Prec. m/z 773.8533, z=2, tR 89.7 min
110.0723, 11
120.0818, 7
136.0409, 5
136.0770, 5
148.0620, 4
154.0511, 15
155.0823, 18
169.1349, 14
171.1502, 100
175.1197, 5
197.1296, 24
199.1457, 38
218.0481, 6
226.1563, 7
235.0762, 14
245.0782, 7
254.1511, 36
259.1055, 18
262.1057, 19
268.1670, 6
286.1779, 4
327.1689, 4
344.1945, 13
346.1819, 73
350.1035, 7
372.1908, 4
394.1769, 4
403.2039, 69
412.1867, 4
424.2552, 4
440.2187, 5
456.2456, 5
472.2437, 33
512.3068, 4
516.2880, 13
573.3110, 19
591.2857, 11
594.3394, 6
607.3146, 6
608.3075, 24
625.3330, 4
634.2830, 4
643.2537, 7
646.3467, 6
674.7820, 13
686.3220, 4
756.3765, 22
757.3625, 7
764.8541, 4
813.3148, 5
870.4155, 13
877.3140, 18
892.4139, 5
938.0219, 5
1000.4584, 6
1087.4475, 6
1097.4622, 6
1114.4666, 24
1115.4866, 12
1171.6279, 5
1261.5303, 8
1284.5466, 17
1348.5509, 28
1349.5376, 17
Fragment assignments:
mz,ion
148.0620,y_1+ +E
262.1057,y_2+ +N
472.2437,y_4+ +PL
756.3765,y_6+ +FH
870.4155,y_7+ +N
1261.5303,y_10+ +M(+15.99)DE
1348.5509,y_11+ +S
674.7820,y_11++
199.1457,b_2+ +VV
286.1779,b_3+ +S
245.0782,y_2-NH3+
591.2857,y_5-H2O+
1097.4622,y_9-NH3+
268.1670,b_3-H2O+
171.1502,a_2+
764.8541,p-H2O++
350.1035,int(SM(+15.99)D)
110.0723,H immonium
120.0818,F immonium
Rank 1: VVSM(+15.99)DENFHPLNE
Posterior probability: 0.99
Modifications: oxidation on M4; Monoisotopic mass: 1545.6770 Da; Precursor error: +9.7 ppm; Share of listed intensity explained: 37%; Bond coverage: 7 of 12; Source protein: Alpha-2-macroglobulin (A2M, P01023); Protein's organism: Homo sapiens; Measured neutral mass: 1545.692 Da

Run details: Taxon: Homo sapiens. Sample conditions: method: Q Exactive, LC-MS/MS. These are HCD spectra.